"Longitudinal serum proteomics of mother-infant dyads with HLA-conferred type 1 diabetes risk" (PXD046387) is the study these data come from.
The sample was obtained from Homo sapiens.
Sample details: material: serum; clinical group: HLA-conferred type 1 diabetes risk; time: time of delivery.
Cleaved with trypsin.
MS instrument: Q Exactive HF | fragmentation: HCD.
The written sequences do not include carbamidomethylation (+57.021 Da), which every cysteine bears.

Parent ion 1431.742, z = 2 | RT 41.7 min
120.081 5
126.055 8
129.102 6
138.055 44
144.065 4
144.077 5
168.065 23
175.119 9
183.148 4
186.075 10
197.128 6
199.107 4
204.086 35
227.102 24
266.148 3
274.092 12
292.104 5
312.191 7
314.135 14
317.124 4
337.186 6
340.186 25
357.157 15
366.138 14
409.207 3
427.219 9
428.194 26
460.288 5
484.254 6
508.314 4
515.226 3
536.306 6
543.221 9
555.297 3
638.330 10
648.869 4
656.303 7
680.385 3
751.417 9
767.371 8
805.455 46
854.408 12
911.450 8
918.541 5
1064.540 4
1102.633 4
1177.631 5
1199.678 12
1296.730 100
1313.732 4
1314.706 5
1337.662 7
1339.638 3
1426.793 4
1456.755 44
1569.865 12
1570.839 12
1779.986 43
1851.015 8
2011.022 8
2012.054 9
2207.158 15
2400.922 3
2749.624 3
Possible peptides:
1) [Carbamyl]-WSPELPVCAPIICPPPSIPTFATLR, 90%
Monoisotopic mass: 2861.4608 Da
Explained intensity: 61%
Cleavages seen: 14 of 24
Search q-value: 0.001
Protein's organism: Homo sapiens
Residues whose order the peaks leave open: W1-S2, P3-E4, P6-C8, P10-I11, P16-S17, P19-F21, A22-L24
Annotation:
- y1, 175.12
- y4, 460.29
- y7, 805.46
- y8, 918.54
- y10, 1102.63
- y11, 1199.68
- y12, 1296.73
- y12(2+), 648.87
- y13, 1456.76
- y14, 1569.87
- y16, 1779.99
- y17, 1851.02
- y20, 2207.16
- b2, 317.12
- b4, 543.22
- b5, 656.30
- a4, 515.23
- int(PV), 197.13
- int(PT), 199.11
- int(PE), 227.10
- int(IPT), 312.19
- int(SPE), 314.14
- int(PEL), 340.19
- int(PVC), 357.16
- int(SPEL), 427.22
- int(PVCA), 428.19
- int(PELPV), 536.31
- int(PVCAPI), 638.33
- immonium F, 120.08